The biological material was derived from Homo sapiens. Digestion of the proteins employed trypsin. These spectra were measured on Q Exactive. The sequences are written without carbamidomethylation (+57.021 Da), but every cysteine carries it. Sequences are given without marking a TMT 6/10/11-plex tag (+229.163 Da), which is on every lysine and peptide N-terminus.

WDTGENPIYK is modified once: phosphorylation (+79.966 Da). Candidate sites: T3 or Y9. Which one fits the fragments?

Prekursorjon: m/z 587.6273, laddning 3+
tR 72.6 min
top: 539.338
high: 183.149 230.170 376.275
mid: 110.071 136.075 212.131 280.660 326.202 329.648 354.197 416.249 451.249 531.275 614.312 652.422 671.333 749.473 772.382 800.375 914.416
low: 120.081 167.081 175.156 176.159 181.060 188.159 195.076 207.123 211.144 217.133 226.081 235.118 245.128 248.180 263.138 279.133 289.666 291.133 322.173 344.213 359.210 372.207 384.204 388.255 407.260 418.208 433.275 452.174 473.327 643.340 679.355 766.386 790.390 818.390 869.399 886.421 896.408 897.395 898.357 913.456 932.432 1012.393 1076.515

y2 at 539.338, y3 at 652.422 and y4 at 749.473 will fit T3 but will not fit Y9. The site turns out to be T3: WDT[Phospho]GENPIYK.

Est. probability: 0.99
Fragment ions:
376.275: y1 +K
539.338: y2 +Y
652.422: y3 +I
749.473: y4 +P
416.249: b1 +W
531.275: b2 +D
898.357: b5 +T[Phospho]GE
1012.393: b6 +N
614.312: b3-H3PO4
671.333: b4-H3PO4
800.375: b5-H3PO4
914.416: b6-H3PO4
388.255: a1
183.149: int. PI-CO
211.144: int. PI
136.075: imm(Y)
230.170: cleaved tag